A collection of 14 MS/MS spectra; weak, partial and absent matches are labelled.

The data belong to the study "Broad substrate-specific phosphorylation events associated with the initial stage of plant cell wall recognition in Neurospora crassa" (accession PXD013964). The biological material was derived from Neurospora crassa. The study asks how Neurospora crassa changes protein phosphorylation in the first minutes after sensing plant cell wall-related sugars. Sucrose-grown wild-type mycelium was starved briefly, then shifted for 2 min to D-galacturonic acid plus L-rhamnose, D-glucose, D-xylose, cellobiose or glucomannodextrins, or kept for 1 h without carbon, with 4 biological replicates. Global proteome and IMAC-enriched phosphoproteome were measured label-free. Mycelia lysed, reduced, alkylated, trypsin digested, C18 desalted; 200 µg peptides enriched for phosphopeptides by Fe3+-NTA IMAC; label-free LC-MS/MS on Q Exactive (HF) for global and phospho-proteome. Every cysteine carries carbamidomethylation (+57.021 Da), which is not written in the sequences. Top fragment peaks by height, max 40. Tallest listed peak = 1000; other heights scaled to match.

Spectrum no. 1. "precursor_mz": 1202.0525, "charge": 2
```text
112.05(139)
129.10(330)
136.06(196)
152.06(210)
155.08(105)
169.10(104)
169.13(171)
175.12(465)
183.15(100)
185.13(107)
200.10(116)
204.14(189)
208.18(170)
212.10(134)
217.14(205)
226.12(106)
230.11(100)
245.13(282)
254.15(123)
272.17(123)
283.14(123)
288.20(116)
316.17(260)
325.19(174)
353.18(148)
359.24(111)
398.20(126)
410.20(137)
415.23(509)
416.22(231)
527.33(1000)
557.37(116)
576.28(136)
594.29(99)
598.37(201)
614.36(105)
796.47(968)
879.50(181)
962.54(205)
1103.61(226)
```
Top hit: no peptide assigned

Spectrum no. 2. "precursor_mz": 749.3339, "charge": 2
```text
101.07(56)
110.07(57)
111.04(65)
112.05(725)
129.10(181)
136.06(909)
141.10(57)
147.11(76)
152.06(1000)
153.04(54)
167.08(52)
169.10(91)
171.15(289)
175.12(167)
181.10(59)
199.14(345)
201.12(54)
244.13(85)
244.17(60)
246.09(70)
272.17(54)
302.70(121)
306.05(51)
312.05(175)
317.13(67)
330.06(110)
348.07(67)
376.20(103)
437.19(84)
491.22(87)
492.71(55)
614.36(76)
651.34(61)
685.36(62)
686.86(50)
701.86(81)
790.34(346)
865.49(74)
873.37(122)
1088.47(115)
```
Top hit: VVISQT[Phospho]PSDDNSR
Probability correct: 98%
Lower-ranked matches: none in contention
Mass error: +1.6 ppm
Annotated peaks:
```text
101.07(56) = imm Q
110.07(57) = unassigned
111.04(65) = unassigned
112.05(725) = unassigned
129.10(181) = unassigned
136.06(909) = unassigned
141.10(57) = unassigned
147.11(76) = unassigned
152.06(1000) = unassigned
153.04(54) = unassigned
167.08(52) = unassigned
169.10(91) = unassigned
171.15(289) = a2
175.12(167) = y1
181.10(59) = unassigned
199.14(345) = b2
201.12(54) = unassigned
244.13(85) = unassigned
244.17(60) = unassigned
246.09(70) = unassigned
272.17(54) = unassigned
302.70(121) = unassigned
306.05(51) = unassigned
312.05(175) = unassigned
317.13(67) = unassigned
330.06(110) = unassigned
348.07(67) = unassigned
376.20(103) = y3
437.19(84) = y8-H3PO4²⁺
491.22(87) = y4
492.71(55) = unassigned
614.36(76) = unassigned
651.34(61) = unassigned
685.36(62) = unassigned
686.86(50) = unassigned
701.86(81) = unassigned
790.34(346) = y7
865.49(74) = unassigned
873.37(122) = y8-H3PO4
1088.47(115) = y10-H3PO4
```

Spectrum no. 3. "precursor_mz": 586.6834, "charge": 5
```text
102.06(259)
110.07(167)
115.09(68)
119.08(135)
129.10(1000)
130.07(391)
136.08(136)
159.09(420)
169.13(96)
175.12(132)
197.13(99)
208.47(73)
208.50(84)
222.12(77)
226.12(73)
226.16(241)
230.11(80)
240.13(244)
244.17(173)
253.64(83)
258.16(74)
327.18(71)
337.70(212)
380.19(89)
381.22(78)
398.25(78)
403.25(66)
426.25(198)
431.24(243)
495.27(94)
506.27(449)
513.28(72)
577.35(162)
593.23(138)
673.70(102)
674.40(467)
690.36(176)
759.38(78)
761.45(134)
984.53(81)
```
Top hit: unknown

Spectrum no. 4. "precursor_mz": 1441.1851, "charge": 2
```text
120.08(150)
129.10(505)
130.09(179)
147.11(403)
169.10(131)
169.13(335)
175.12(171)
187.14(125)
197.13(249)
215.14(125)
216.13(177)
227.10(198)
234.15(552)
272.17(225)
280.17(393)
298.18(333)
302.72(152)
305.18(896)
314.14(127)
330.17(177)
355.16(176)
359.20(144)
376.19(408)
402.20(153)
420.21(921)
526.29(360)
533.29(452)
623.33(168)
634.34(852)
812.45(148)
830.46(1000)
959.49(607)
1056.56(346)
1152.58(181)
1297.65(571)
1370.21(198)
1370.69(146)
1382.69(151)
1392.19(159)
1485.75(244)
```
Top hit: unassigned

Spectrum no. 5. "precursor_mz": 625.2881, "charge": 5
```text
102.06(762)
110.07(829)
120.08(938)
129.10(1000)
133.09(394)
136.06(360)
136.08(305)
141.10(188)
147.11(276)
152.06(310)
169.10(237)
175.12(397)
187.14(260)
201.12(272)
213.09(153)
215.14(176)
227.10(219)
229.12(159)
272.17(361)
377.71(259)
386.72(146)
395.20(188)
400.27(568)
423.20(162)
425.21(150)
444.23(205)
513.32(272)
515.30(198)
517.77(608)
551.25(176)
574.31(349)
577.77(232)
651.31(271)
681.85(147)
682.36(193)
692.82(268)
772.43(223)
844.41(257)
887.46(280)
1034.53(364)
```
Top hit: not identified

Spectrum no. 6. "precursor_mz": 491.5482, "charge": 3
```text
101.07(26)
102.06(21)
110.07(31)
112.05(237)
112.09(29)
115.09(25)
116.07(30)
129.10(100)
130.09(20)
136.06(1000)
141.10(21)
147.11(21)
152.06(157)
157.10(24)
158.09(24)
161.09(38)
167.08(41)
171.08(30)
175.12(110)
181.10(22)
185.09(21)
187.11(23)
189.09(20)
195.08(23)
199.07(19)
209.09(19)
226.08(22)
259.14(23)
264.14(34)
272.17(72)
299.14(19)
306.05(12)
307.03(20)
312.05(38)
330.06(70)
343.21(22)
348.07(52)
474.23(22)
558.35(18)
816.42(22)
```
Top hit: no confident match

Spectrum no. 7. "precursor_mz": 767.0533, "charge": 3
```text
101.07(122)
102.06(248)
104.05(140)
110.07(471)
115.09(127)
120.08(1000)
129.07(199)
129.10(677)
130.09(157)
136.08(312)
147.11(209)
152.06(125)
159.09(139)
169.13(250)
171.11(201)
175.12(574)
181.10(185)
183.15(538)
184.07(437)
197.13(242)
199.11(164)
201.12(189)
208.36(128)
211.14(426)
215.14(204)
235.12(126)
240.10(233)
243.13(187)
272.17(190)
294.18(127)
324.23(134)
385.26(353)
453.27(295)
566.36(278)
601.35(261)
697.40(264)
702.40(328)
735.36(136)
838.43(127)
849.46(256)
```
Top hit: PLLELMPTLGTDAFTFS[Phospho]PIR
Probability correct: 98%
Lower-ranked matches: none in contention
Mass error: +0.4 ppm
Annotated peaks:
```text
101.07(122) = unassigned
102.06(248) = imm E
104.05(140) = imm M
110.07(471) = unassigned
115.09(127) = unassigned
120.08(1000) = imm F
129.07(199) = unassigned
129.10(677) = unassigned
130.09(157) = unassigned
136.08(312) = unassigned
147.11(209) = unassigned
152.06(125) = unassigned
159.09(139) = unassigned
169.13(250) = unassigned
171.11(201) = int. LG
175.12(574) = y1
181.10(185) = int. PT-H2O
183.15(538) = a2
184.07(437) = unassigned
197.13(242) = int. TL-H2O
199.11(164) = int. PT
201.12(189) = unassigned
208.36(128) = unassigned
211.14(426) = b2
215.14(204) = int. TL
235.12(126) = unassigned
240.10(233) = unassigned
243.13(187) = int. LE
272.17(190) = unassigned
294.18(127) = unassigned
324.23(134) = b3
385.26(353) = y3
453.27(295) = b4
566.36(278) = b5
601.35(261) = y5-H3PO4
697.40(264) = b6
702.40(328) = y6-H3PO4
735.36(136) = unassigned
838.43(127) = unassigned
849.46(256) = y7-H3PO4
```

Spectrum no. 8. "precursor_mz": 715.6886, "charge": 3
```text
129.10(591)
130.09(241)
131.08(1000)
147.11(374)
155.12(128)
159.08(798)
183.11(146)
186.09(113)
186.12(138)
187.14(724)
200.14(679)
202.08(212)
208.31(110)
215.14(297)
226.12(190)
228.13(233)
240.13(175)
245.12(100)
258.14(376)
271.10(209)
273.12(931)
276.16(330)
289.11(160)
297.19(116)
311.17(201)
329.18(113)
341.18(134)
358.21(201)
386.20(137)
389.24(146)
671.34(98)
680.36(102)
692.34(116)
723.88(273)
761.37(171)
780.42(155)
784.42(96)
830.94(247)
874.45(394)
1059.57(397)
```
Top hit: none found

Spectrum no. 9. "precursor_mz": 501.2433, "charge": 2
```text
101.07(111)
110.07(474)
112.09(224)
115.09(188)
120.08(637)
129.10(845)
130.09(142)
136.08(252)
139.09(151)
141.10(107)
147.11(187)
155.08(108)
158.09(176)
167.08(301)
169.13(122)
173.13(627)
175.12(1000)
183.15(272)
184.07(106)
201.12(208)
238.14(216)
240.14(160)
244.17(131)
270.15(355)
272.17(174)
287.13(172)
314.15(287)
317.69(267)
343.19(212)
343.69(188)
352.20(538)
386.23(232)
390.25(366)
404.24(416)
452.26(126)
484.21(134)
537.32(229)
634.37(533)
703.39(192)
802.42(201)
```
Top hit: SLS[Phospho]PFSKR
Probability correct: 99%
Lower-ranked matches: none in contention
Mass error: -2.2 ppm
Annotated peaks:
```text
101.07(111) = unassigned
110.07(474) = unassigned
112.09(224) = imm R-NH3
115.09(188) = unassigned
120.08(637) = imm F
129.10(845) = unassigned
130.09(142) = unassigned
136.08(252) = unassigned
139.09(151) = unassigned
141.10(107) = unassigned
147.11(187) = unassigned
155.08(108) = unassigned
158.09(176) = y1-NH3
167.08(301) = unassigned
169.13(122) = unassigned
173.13(627) = a2
175.12(1000) = y1
183.15(272) = unassigned
184.07(106) = unassigned
201.12(208) = b2
238.14(216) = unassigned
240.14(160) = unassigned
244.17(131) = unassigned
270.15(355) = b3-H3PO4
272.17(174) = unassigned
287.13(172) = unassigned
314.15(287) = unassigned
317.69(267) = y5²⁺
343.19(212) = unassigned
343.69(188) = unassigned
352.20(538) = y6-H3PO4²⁺
386.23(232) = unassigned
390.25(366) = y3
404.24(416) = unassigned
452.26(126) = precursor-H3PO4²⁺
484.21(134) = unassigned
537.32(229) = y4
634.37(533) = y5
703.39(192) = y6-H3PO4
802.42(201) = unassigned
```

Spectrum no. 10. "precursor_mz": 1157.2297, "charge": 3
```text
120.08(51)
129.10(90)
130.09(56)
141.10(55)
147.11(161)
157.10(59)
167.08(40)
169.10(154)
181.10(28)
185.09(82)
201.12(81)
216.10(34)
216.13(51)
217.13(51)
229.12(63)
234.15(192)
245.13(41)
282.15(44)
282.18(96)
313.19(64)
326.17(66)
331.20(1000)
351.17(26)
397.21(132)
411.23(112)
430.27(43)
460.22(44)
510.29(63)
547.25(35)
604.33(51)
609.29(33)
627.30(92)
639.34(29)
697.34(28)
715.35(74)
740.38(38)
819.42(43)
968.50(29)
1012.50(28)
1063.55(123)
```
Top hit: no peptide assigned

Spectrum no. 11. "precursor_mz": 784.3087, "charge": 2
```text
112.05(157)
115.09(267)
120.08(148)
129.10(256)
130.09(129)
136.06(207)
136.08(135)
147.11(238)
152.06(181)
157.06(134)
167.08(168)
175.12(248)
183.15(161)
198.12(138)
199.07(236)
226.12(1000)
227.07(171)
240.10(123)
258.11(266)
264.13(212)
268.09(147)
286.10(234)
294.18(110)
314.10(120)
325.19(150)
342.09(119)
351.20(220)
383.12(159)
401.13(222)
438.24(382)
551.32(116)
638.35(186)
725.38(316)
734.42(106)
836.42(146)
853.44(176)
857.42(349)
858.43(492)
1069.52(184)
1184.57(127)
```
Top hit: SS[Phospho]EDSEQSSLSGFK
Probability correct: 65%
Lower-ranked matches: S[Phospho]SEDSEQSSLSGFK (prob. 30%)
Positional isomers that this scan does not fully resolve.
Annotated peaks (first sequence):
```text
112.05(157) = unassigned
115.09(267) = unassigned
120.08(148) = imm F
129.10(256) = y1-H2O
130.09(129) = y1-NH3
136.06(207) = unassigned
136.08(135) = unassigned
147.11(238) = y1
152.06(181) = unassigned
157.06(134) = b2-H3PO4
167.08(168) = unassigned
175.12(248) = unassigned
183.15(161) = unassigned
198.12(138) = unassigned
199.07(236) = unassigned
226.12(1000) = unassigned
227.07(171) = unassigned
240.10(123) = unassigned
258.11(266) = unassigned
264.13(212) = unassigned
268.09(147) = unassigned
286.10(234) = b3-H3PO4
294.18(110) = y2
314.10(120) = unassigned
325.19(150) = unassigned
342.09(119) = unassigned
351.20(220) = y3
383.12(159) = unassigned
401.13(222) = b4-H3PO4
438.24(382) = y4
551.32(116) = y5
638.35(186) = y6
725.38(316) = y7
734.42(106) = unassigned
836.42(146) = y8-NH3
853.44(176) = y8
857.42(349) = unassigned
858.43(492) = unassigned
1069.52(184) = y10
1184.57(127) = unassigned
```

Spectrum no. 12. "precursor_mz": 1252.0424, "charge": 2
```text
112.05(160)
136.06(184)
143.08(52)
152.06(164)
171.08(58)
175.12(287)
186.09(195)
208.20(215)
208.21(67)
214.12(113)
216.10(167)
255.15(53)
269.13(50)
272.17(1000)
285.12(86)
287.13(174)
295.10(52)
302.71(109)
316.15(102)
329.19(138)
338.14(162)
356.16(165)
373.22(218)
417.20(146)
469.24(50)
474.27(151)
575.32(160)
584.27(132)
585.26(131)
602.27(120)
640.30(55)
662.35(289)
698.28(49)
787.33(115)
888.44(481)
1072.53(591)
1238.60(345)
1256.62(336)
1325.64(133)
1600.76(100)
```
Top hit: unknown

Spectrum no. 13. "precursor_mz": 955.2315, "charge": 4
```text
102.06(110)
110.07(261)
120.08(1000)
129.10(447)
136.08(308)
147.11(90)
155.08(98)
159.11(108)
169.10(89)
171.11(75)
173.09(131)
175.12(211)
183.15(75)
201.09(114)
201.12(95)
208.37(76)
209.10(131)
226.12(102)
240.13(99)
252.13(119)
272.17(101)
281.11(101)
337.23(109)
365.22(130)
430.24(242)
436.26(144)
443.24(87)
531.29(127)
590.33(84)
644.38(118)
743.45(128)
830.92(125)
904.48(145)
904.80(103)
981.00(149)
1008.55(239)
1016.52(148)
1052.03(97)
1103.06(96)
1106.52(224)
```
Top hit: no confident match

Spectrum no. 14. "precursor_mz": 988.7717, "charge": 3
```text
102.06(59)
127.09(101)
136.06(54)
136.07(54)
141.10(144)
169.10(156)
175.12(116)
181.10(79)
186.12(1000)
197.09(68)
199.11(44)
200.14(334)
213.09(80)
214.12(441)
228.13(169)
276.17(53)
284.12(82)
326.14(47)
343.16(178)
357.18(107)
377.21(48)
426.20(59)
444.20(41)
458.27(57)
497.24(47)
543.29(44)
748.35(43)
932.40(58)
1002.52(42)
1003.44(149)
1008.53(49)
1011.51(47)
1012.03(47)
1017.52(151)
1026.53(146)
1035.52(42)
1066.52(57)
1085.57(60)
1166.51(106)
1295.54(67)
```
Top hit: unknown